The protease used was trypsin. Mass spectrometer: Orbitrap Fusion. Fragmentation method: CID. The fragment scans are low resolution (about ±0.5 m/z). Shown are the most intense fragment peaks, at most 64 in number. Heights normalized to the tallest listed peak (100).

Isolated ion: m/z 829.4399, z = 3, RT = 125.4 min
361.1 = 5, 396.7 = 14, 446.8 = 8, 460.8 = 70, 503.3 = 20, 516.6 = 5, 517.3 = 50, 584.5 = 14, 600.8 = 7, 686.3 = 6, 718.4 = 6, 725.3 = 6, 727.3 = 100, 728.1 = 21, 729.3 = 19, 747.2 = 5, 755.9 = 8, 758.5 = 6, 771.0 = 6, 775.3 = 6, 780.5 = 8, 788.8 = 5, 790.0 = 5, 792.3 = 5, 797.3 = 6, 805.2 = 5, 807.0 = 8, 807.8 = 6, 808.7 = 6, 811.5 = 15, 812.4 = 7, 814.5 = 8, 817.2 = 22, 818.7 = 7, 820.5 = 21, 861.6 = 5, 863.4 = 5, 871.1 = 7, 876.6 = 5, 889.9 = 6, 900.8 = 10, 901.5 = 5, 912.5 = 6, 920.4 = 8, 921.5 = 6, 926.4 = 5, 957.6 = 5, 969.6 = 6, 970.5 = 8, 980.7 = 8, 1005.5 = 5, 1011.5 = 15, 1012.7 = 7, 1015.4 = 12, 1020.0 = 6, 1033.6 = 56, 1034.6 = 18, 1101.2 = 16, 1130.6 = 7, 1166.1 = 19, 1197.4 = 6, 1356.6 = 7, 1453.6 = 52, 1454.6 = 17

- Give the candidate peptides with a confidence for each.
  [TMT6plex]-LIQHAQIPPEDSEIITNMAH
Probability correct: 99%
Close rivals: none in contention

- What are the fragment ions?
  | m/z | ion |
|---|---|
| 727.3 | y13^2 |
| 460.8 | b6^2 |
| 1033.6 | b7 |
| 1453.6 | y13 |
| 517.3 | b7^2 |
| 1166.1 | b19^2 |
| 1034.6 | b7 iso1 |
| 1454.6 | y13 iso1 |
| 396.7 | b5^2 |
| 584.5 | b3 |
| 1015.4 | y9 |
| 900.8 | b14^2 |
| 920.4 | b6 |
| 686.3 | y6 |
| 921.5 | b6 iso1 |
| 957.6 | b15^2 |
| 792.3 | b5 |
| 361.1 | b4^2 |